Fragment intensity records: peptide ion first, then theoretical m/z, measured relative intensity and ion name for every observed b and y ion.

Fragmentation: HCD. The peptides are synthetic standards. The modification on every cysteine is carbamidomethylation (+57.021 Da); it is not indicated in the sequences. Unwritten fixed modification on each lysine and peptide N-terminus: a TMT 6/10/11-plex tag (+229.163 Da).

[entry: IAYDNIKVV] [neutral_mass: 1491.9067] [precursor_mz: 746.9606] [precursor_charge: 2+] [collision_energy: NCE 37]
m/z          Abund        Ion
--------------------------------------
343.254      979          b1
344.252      80           y4^2+
414.291      649          b2
574.413      509          y3
577.355      210          b3
638.887      999          b7^2+
687.497      130          y4
688.421      360          b8^2+
692.382      729          b4
801.540      430          y5
806.425      420          b5
916.567      170          y6
919.509      260          b6
1079.630     200          y7
1150.667     410          y8
//

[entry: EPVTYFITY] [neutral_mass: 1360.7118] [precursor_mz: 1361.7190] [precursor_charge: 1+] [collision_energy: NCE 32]
m/z          Abund        Ion
--------------------------------------
283.129      20           y2
359.213      709          b1
456.266      160          b2
555.334      400          b3
656.382      549          b4
819.445      759          b5
966.513      999          b6
1003.513     30           y8
1079.597     420          b7
1180.645     140          b8
//

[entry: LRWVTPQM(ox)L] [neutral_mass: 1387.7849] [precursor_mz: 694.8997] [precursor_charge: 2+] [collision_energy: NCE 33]
m/z          Abund        Ion
--------------------------------------
132.102      20           y1
279.137      310          y2
343.254      60           b1
392.755      30           b4^2+
407.196      30           y3
443.279      190          b5^2+
491.805      70           b6^2+
499.355      40           b2
504.249      460          y4
555.835      999          b7^2+
605.296      110          y5
629.352      589          b8^2+
685.435      100          b3
784.503      170          b4
885.551      430          b5
1046.545     20           y8
1110.662     210          b7
//

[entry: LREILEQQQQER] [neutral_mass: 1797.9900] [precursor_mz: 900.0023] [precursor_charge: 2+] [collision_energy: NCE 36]
m/z          Abund        Ion
--------------------------------------
175.119      999          y1
343.254      75           b1
432.220      150          y3
499.355      175          b2
560.279      674          y4
620.367      87           b8^2+
628.398      150          b3
684.396      362          b9^2+
728.879      87           y11^2+
741.482      100          b4
812.946      400          b11^2+
816.396      350          y6
983.609      450          b6
1058.522     100          y8
1171.607     162          y9
1300.649     437          y10
1367.784     100          b9
1624.886     462          b11
//

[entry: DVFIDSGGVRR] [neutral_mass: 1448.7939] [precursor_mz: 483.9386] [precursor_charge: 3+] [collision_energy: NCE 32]
m/z          Abund        Ion
--------------------------------------
175.119      190          y1
244.159      20           y4^2+
272.669      40           y5^2+
316.185      999          y6^2+
331.220      20           y2
345.197      110          b1
373.699      50           y7^2+
430.241      20           y8^2+
430.288      10           y3
444.266      330          b2
487.310      20           y4
503.775      30           y9^2+
544.331      40           y5
553.309      170          y10^2+
591.334      639          b3
631.363      100          y6
638.348      120          b10^2+
704.418      110          b4
746.390      80           y7
819.445      569          b5
859.474      20           y8
906.477      20           b6
1020.520     20           b8
1119.588     20           b9
//

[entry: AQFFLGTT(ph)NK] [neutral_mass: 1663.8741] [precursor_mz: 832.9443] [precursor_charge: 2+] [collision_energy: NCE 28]
m/z          Abund        Ion
--------------------------------------
301.207      370          b1
376.276      360          y1
429.266      460          b2
490.319      999          y2
545.281      40           y7^2+
576.334      380          b3
671.333      30           y3
723.403      500          b4
772.380      30           y4
829.402      180          y5
836.487      500          b5
893.508      130          b6
942.486      80           y6
994.556      110          b7
1089.554     70           y7
1236.623     30           y8
//

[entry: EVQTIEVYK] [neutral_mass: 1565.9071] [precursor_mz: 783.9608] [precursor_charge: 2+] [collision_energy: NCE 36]
m/z          Abund        Ion
--------------------------------------
359.213      999          b1
376.276      589          y1
458.281      619          b2
539.339      829          y2
586.340      639          b3
638.407      509          y3
687.387      599          b4
767.450      669          y4
800.472      410          b5
880.534      360          y5
929.514      899          b6
981.582      450          y6
1028.583     509          b7
1109.640     370          y7
1191.646     230          b8
1208.709     340          y8
//

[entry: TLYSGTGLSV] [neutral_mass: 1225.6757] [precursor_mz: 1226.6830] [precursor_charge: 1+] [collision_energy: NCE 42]
m/z          Abund        Ion
--------------------------------------
205.118      30           y2
331.218      999          b1
444.302      509          b2
607.365      210          b3
694.397      100          b4
751.419      70           b5
852.466      40           b6
909.488      40           b7
//

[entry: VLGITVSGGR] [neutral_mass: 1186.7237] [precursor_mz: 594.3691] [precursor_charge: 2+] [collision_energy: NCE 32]
m/z          Abund        Ion
--------------------------------------
175.119      180          y1
232.140      10           y2
289.162      40           y3
329.239      739          b1
376.194      70           y4
442.323      370          b2
475.262      50           y5
499.344      190          b3
576.310      180          y6
612.428      290          b4
689.394      80           y7
713.476      310          b5
746.416      549          y8
812.544      180          b6
859.500      999          y9
899.576      170          b7
956.598      70           b8
1013.619     150          b9
//

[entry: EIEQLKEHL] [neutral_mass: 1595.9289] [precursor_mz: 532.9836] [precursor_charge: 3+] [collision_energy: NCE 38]
m/z          Abund        Ion
--------------------------------------
132.102      30           y1
269.161      320          y2
359.213      130          b1
378.234      40           y4^2+
398.203      50           y3
434.776      20           y5^2+
472.297      220          b2
563.327      20           y7^2+
600.374      729          b6^2+
601.339      340          b3
619.869      20           y8^2+
664.895      999          b7^2+
729.398      270          b4
733.424      30           b8^2+
755.461      80           y4
842.482      60           b5
868.545      30           y5
//